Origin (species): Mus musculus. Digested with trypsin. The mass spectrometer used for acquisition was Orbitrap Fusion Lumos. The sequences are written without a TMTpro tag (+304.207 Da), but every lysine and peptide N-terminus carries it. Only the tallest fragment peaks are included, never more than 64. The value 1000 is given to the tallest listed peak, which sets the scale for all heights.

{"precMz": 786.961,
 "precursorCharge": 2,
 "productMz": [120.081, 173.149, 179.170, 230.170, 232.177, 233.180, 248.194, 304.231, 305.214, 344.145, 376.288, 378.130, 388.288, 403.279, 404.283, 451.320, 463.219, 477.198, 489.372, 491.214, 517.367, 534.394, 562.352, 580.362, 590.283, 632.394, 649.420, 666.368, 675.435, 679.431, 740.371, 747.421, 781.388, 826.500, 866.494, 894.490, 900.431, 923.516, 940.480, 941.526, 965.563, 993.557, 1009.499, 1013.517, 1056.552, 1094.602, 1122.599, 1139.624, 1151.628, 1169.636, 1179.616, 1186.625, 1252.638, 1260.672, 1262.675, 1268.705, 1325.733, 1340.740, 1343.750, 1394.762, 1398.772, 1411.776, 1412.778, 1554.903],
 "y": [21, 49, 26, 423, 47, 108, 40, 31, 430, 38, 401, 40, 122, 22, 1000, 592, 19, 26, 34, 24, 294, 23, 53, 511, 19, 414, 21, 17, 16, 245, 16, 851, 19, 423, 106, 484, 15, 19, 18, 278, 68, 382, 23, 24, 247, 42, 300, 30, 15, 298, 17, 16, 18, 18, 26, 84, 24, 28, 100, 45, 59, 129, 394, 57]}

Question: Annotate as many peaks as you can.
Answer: {"451.32": "y1+ +K", "580.36": "y2+ +E", "679.43": "y3+ +V", "826.50": "y4+ +F", "941.53": "y5+ +D", "1056.55": "y6+ +N(deam)", "1169.64": "y7+ +I", "404.28": "b1+ +V", "517.37": "b2+ +I", "632.39": "b3+ +N(deam)", "747.42": "b4+ +D", "894.49": "b5+ +F", "993.56": "b6+ +V", "1122.60": "b7+ +E", "562.35": "y2-H2O+", "923.52": "y5-H2O+", "1151.63": "y7-H2O+", "376.29": "a1+", "489.37": "a2+", "866.49": "a5+", "965.56": "a6+", "1094.60": "a7+", "344.15": "IN(deam)D internal", "378.13": "N(deam)DF internal", "477.20": "N(deam)DFV internal", "491.21": "IN(deam)DF internal", "120.08": "immonium F", "305.21": "whole tag"}

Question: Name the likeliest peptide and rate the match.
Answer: VIN(deam)DFVEK (confidence 0.99)